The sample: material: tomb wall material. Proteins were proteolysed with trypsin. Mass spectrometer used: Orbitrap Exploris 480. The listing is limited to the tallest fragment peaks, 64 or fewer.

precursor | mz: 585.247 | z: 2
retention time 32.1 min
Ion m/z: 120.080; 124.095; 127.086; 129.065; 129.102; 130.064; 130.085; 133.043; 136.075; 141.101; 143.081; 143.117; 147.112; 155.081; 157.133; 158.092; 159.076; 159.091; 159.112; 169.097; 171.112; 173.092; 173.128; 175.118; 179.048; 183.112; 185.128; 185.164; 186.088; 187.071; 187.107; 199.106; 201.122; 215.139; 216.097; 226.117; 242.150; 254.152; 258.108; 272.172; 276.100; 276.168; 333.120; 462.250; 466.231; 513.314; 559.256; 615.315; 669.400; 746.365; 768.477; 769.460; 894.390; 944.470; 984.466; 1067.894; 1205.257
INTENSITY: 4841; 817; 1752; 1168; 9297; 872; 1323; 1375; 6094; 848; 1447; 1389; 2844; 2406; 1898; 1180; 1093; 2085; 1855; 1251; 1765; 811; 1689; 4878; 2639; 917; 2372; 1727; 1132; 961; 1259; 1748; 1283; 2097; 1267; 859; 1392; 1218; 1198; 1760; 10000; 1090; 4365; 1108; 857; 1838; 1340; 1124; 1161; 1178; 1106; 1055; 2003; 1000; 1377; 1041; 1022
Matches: {"KFWNTC(cam)GPC(cam)": "95%"}
Theoretical neutral mass: 1168.4794 Da | Share of listed intensity explained: 28% | Backbone bonds with an ion: 5 of 8 | Precursor neutral mass: 1168.479 Da
Fragment ions: immonium F 120.080; immonium C(cam) 133.043; immonium W 159.091; y1 179.048; y2 276.100; b2 276.168; y3 333.120; b3 462.250; b4-NH3 559.256; b7 894.390